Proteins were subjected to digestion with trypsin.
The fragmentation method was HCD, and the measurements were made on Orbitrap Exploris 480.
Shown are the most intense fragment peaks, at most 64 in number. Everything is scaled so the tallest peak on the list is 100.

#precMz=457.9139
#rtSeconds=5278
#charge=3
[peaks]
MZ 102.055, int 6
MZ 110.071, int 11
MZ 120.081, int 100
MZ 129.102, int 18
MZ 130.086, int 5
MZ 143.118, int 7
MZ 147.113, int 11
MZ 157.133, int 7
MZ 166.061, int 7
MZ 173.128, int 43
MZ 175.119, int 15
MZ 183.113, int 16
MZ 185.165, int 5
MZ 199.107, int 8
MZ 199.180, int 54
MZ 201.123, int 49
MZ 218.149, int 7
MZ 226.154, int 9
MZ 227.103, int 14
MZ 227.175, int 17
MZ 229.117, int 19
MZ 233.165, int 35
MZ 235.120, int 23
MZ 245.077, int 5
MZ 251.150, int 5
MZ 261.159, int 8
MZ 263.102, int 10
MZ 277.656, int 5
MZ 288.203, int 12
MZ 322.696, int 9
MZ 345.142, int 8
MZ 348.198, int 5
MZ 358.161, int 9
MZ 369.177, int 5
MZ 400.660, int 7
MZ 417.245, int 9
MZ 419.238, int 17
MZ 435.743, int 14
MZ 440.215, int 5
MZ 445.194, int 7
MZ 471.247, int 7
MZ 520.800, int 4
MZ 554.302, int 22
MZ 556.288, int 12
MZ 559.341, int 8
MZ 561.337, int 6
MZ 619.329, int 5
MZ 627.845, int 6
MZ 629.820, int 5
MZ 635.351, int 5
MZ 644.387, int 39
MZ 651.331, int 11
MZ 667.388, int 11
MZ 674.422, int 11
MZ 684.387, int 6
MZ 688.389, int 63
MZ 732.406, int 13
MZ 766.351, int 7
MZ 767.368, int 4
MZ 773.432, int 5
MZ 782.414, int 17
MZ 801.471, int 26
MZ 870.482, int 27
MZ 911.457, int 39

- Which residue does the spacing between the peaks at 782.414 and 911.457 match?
  Taking the difference yields 129.043, in agreement with glutamate (E), residue mass 129.043.

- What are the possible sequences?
  * IFSIEDIHEIR: 0.99

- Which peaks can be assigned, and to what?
  * 175.119 = y1
* 288.203 = y2
* 417.245 = y3
* 554.302 = y4
* 277.656 = y4++
* 667.388 = y5
* 782.414 = y6
* 911.457 = y7
* 556.288 = y9++
* 629.820 = y10++
* 261.159 = b2
* 233.165 = a2
* 358.161 = int(IED)
* 445.194 = int(SIED)
* 471.247 = int(IEDI)
* 102.055 = immonium E
* 110.071 = immonium H
* 120.081 = immonium F
Likely co-fragmented peptide: LDPHLVDGLPEPKPFR/4 at m/z 458.25, with b2 229.117, y3 419.238, y5 644.387, y6 773.432, y7 870.482